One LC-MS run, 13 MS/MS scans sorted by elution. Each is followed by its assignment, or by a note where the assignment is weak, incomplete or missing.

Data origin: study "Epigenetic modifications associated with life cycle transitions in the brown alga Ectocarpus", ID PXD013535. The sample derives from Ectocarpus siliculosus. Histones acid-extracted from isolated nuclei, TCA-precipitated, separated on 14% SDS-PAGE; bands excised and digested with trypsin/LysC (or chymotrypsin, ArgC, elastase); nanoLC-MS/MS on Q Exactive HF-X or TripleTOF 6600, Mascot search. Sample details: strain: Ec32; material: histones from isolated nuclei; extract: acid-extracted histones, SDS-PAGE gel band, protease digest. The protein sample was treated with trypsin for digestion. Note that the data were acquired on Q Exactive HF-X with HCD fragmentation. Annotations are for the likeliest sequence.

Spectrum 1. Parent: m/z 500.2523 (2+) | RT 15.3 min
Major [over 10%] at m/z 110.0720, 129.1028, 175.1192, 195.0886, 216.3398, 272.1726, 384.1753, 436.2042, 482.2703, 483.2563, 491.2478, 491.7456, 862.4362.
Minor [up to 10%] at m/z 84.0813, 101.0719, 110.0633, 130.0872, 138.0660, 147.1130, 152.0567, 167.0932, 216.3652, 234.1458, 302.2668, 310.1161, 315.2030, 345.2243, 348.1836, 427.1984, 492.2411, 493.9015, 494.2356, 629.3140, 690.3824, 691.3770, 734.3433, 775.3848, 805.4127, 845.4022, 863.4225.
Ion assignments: 84.0813 is K-NH3 immonium, 110.0720 is H immonium, 129.1028 is y1-H2O+, 130.0872 is y1-NH3+, 147.1130 is y1+, 167.0932 is a2+, 195.0886 is b2+, 234.1458 is y2+, 310.1161 is b3+, 348.1836 is y3+, 427.1984 is b8++, 491.2478 is p-H2O++, 491.7456 is p-NH3++, 690.3824 is y6+, 805.4127 is y7+, 845.4022 is y8-NH3+, 862.4362 is y8+
Leading candidate: HGDSVRNSK [99%]
Bonds covered: 6 of 8
Neutral mass: 998.490 Da

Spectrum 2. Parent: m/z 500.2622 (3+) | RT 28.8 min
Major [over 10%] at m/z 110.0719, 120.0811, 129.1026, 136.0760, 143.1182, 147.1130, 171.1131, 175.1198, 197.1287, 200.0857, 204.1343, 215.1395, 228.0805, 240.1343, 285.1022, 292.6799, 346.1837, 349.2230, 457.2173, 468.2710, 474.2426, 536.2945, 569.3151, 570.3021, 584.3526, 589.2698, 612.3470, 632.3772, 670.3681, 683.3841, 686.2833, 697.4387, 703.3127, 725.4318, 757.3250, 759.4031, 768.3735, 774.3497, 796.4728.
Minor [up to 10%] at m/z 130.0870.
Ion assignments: 175.1198 is y1+, 346.1837 is y3+, 457.2173 is y4-NH3+, 474.2426 is y4+, 584.3526 is a6+, 589.2698 is y5+, 612.3470 is b6+, 686.2833 is y6-NH3+, 697.4387 is a7+, 703.3127 is y6+, 725.4318 is b7+, 757.3250 is y7-NH3+, 774.3497 is y7+, 796.4728 is b8+
Leading candidate: GGRVEIIANDQGNR [99%]
Bonds covered: 7 of 13
Neutral mass: 1497.765 Da

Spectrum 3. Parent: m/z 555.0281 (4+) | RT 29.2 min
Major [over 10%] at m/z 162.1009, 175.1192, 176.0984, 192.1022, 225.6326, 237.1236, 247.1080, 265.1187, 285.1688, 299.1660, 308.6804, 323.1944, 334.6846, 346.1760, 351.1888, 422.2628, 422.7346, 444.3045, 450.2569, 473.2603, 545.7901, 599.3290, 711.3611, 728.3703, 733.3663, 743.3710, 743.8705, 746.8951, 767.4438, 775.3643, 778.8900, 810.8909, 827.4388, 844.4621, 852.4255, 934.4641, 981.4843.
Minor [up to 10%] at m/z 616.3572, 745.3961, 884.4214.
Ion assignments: 176.0984 is b3++, 225.6326 is b4++, 299.1660 is b5++, 323.1944 is a3+, 334.6846 is b6++, 351.1888 is b3+, 422.2628 is a4+, 450.2569 is b4+, 733.3663 is b13++, 743.3710 is y13-CH4SO++, 743.8705 is y13-CH4SO++ iso1, 775.3643 is y13++, 778.8900 is y14-CH4SO++, 810.8909 is y14++, 852.4255 is y15-CH4SO++, 884.4214 is y15++
Leading candidate: RGHVFAEEQRPGTPM(+15.99)M(+15.99)TLK [90%]
Bonds covered: 5 of 18
Neutral mass: 2216.083 Da

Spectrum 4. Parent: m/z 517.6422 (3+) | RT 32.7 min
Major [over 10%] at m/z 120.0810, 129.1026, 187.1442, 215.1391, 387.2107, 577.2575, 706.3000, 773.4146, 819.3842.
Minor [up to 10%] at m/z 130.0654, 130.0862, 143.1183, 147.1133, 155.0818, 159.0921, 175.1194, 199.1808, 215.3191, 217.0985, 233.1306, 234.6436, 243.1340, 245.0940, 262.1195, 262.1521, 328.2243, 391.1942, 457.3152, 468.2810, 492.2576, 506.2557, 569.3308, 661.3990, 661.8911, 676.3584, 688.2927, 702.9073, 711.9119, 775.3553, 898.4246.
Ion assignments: 175.1194 is y1+, 234.6436 is y3++, 468.2810 is y3+, 569.3308 is y10++, 702.9073 is y13-H2O++, 711.9119 is y13++
Leading candidate: KTALTIGIAVDHRR [90%]
Bonds covered: 4 of 13
Neutral mass: 1549.905 Da
Further peaks fit a co-eluting peptide: TLLEGEESR/2 at m/z 517.26, with 215.1391 is b2+, 262.1521 is y2+, 328.2243 is b3+, 391.1942 is y3+, 577.2575 is y5+, 706.3000 is y6+, 819.3842 is y7+

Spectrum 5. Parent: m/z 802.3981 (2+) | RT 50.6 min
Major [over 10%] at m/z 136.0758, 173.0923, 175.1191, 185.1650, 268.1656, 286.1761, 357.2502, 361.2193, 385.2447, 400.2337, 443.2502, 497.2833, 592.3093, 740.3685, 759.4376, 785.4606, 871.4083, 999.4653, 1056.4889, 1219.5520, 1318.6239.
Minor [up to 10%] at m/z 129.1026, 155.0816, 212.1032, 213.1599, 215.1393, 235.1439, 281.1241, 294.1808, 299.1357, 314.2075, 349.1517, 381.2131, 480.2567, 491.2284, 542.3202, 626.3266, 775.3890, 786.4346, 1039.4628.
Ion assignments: 136.0758 is Y immonium, 155.0816 is b2-H2O+, 173.0923 is b2+, 175.1191 is y1+, 185.1650 is int. LV-CO, 213.1599 is int. LV, 215.1393 is int. TL, 268.1656 is b3-H2O+, 286.1761 is b3+, 314.2075 is int. TLV, 349.1517 is int. YGQ, 357.2502 is a4+, 385.2447 is b4+, 400.2337 is y4+, 480.2567 is y5-NH3+, 491.2284 is y9-H2O++, 497.2833 is y5+, 626.3266 is y6+, 740.3685 is y7+, 871.4083 is y8+, 999.4653 is y9+, 1039.4628 is y10-NH3+, 1056.4889 is y10+, 1219.5520 is y11+, 1318.6239 is y12+
Leading candidate: ATLVYGQMNEPPGAR [99%]
Bonds covered: 11 of 14
Neutral mass: 1602.782 Da

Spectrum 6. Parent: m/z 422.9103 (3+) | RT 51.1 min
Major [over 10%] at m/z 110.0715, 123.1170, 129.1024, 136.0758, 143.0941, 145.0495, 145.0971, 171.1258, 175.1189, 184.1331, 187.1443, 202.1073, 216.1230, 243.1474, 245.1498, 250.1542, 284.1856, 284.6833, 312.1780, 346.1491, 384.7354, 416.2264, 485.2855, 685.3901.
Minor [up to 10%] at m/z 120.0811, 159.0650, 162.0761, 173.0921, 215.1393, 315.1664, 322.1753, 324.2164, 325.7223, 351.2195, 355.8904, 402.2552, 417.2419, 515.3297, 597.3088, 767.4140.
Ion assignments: 110.0715 is H immonium, 145.0971 is a2+, 173.0921 is b2+, 175.1189 is y1+, 312.1780 is y2+, 597.3088 is y5+, 767.4140 is y7+
Leading candidate: TALTIGIAVDHR [90%]
Bonds covered: 5 of 11
Neutral mass: 1265.709 Da

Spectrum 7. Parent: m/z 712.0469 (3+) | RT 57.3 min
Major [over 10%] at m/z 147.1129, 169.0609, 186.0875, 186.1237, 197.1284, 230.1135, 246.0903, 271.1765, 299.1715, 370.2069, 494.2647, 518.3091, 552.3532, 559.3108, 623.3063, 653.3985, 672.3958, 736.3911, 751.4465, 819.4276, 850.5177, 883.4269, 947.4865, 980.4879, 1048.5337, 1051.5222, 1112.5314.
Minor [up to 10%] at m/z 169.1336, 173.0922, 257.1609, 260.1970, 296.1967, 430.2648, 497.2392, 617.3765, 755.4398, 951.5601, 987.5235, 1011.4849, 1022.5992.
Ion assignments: 147.1129 is y1+, 169.0609 is b2-NH3+, 169.1336 is int. PV-CO, 173.0922 is int. TA, 186.0875 is b2+, 186.1237 is int. GK, 197.1284 is int. PV, 230.1135 is int. TQ, 257.1609 is int. AGK, 260.1970 is y2+, 271.1765 is a3+, 296.1967 is int. PVV, 299.1715 is b3+, 370.2069 is b4+, 430.2648 is y4-CH4SO+, 494.2647 is y4+, 497.2392 is y8-H2O++, 559.3108 is y5-CH4SO+, 623.3063 is y5+, 672.3958 is y6-CH4SO+, 736.3911 is y6+, 751.4465 is b8+, 819.4276 is y7-CH4SO+, 850.5177 is b9+, 883.4269 is y7+, 947.4865 is y8-CH4SO+, 951.5601 is b10+, 1011.4849 is y8+, 1022.5992 is b11+, 1048.5337 is y9-CH4SO+, 1112.5314 is y9+
Leading candidate: ANIAGKPVVTATQM(+15.99)LESM(+15.99)IK [99%]
Bonds covered: 14 of 19
Neutral mass: 2133.119 Da

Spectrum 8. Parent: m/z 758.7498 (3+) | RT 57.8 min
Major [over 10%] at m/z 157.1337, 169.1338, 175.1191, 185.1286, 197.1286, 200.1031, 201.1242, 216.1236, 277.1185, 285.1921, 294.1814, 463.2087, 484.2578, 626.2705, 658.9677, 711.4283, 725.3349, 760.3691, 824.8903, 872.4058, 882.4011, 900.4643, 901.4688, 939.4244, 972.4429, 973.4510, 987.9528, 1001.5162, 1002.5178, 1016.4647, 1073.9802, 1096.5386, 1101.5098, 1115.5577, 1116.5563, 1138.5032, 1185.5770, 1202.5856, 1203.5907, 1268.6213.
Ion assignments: 711.4283 is b7+, 901.4688 is y17-H2O++, 1096.5386 is y9+, 1268.6213 is y11+
Leading candidate: RANIAGKPVVTATQMLESM(+15.99)IK [35%] / RANIAGKPVVTATQM(+15.99)LESMIK [25%]
Neutral mass: 2273.228 Da

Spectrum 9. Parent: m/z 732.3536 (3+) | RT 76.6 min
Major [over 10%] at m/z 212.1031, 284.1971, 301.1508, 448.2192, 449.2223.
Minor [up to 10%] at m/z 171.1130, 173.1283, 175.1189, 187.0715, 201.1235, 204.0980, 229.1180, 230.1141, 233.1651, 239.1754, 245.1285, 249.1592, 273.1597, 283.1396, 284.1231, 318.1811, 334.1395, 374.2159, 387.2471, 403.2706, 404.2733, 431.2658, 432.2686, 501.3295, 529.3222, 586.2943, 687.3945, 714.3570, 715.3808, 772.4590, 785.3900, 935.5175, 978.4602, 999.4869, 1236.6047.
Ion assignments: 175.1189 is y1+, 245.1285 is y4++, 374.2159 is y3+, 586.2943 is y5+, 714.3570 is y6+, 785.3900 is y7+, 978.4602 is b9+, 999.4869 is y9+
Leading candidate: M(+15.99)LVGM(+15.99)VDTVFADVAQPDQAR [90%]
Bonds covered: 8 of 19
Neutral mass: 2194.039 Da

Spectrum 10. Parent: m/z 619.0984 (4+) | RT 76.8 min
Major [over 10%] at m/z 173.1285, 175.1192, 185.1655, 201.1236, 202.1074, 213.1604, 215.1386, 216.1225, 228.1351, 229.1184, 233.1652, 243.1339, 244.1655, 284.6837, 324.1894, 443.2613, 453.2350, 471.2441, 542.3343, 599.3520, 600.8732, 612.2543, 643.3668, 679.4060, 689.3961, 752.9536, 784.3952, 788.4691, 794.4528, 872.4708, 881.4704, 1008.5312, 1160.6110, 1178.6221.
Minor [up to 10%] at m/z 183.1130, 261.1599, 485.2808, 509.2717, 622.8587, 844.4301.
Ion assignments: 185.1655 is int. VI-CO, 201.1236 is a2+, 213.1604 is int. VI, 215.1386 is int. IE-CO, 228.1351 is int. GVA, 229.1184 is b2+, 233.1652 is int. LF-CO, 243.1339 is int. IE, 244.1655 is y2+, 261.1599 is int. LF, 324.1894 is b3-H2O+, 443.2613 is y4+, 453.2350 is b4-H2O+, 471.2441 is b4+, 542.3343 is y5+, 599.3520 is y6+, 643.3668 is b11++, 872.4708 is b15-H2O++, 881.4704 is b15++
Leading candidate: EVIELPIKHPELFESLGVAQPK [90%]
Bonds covered: 8 of 21
Neutral mass: 2472.364 Da

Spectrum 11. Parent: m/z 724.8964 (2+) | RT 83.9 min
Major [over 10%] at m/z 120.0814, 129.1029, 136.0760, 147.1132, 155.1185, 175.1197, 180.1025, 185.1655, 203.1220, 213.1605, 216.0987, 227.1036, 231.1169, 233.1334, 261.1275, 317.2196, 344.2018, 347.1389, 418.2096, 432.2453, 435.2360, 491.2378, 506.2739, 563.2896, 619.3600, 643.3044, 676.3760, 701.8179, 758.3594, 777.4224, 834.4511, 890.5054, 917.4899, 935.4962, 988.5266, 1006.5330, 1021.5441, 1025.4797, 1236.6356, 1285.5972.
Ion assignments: 129.1029 is y1-H2O+, 147.1132 is y1+, 185.1655 is a2+, 213.1605 is b2+, 317.2196 is y3+, 347.1389 is int. SQM, 432.2453 is y4+, 563.2896 is y5+, 676.3760 is y6+, 777.4224 is y7+, 890.5054 is y8+, 1021.5441 is y9+, 1236.6356 is y11+
Leading candidate: IVSQMLTLMDGLK [99%]
Bonds covered: 9 of 12
Neutral mass: 1447.778 Da
Further peaks fit a co-eluting peptide: VMLM(+15.99)PEDKPETDLIM(+15.99)IATGTGIAPYR/4 at m/z 724.36, with 175.1197 is y1+, 231.1169 is b2+, 344.2018 is b3+, 435.2360 is y3+, 491.2378 is b4+, 506.2739 is y4+, 619.3600 is y5+, 834.4511 is y8+, 935.4962 is y9+, 1006.5330 is y10+

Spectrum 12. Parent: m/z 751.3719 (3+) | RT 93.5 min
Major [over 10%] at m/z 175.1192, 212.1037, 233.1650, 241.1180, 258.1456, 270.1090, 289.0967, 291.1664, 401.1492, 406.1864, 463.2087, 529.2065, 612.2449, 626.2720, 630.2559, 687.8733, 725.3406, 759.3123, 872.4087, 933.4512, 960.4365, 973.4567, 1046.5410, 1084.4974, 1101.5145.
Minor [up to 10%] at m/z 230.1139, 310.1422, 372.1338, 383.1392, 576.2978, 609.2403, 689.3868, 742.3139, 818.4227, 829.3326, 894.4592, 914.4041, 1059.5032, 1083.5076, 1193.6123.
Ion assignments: 258.1456 is a3+, 291.1664 is y3+, 576.2978 is y6+, 689.3868 is y7+, 818.4227 is y8+, 829.3326 is b8-H2O+, 933.4512 is y9+, 960.4365 is b9+, 1046.5410 is y10+, 1059.5032 is b10+, 1193.6123 is y11+
Leading candidate: VADEM(+15.99)SPTLVFIDEIDAVGSK [90%]
Bonds covered: 8 of 20
Neutral mass: 2251.094 Da

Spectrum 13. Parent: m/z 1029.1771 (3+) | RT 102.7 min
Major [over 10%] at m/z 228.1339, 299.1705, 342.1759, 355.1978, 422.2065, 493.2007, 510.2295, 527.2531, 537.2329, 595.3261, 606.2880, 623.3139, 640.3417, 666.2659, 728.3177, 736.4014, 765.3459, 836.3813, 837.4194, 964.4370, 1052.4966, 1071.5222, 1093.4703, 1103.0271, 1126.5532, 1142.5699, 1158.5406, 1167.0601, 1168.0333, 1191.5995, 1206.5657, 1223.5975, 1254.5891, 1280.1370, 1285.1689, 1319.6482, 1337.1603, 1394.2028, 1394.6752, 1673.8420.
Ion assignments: 228.1339 is int. NL, 299.1705 is b3+, 342.1759 is int. NLN, 355.1978 is int. PEK, 422.2065 is y3+, 510.2295 is b5-NH3+, 527.2531 is b5+, 537.2329 is y4+, 623.3139 is b6-NH3+, 640.3417 is b6+, 666.2659 is y5+, 736.4014 is b7-NH3+, 765.3459 is y6+, 836.3813 is y7+, 837.4194 is y14++, 964.4370 is y8+, 1052.4966 is y17++, 1093.4703 is y9+, 1103.0271 is y18++, 1142.5699 is y10-CH4SO+, 1158.5406 is y19-NH3++, 1167.0601 is y19++, 1191.5995 is y20-CH4SO++, 1206.5657 is y10+, 1223.5975 is y20++, 1280.1370 is y21++, 1319.6482 is y11+, 1337.1603 is y22++, 1394.6752 is b12-H2O+, 1673.8420 is y14+
Leading candidate: ANLNNILQTWEDPEKILEQAVEDM(+15.99)QK [99%]
Bonds covered: 17 of 25
Neutral mass: 3084.509 Da